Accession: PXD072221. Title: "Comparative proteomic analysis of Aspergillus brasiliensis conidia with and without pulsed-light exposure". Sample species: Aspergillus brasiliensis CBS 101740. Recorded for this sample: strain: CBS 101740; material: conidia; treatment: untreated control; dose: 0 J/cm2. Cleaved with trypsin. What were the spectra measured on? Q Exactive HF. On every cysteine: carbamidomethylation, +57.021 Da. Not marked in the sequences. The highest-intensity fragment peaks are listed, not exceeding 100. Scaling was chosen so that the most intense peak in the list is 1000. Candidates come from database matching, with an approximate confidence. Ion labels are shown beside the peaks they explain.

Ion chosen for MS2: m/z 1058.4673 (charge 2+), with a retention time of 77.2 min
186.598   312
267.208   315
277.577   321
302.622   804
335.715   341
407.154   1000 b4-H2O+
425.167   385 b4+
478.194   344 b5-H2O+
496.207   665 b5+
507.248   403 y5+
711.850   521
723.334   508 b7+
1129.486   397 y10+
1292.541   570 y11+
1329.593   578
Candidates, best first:
- (-17.03)-QPDTANLTYNFDM(+15.99)VSTSGR, 0.90
Molecular formula: C89H134N24O34S
Calculated mass: 2114.9215 Da
Precursor mass error: -0.7 ppm
Bond coverage: 6 of 18
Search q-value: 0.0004
Observed mass: 2114.920 Da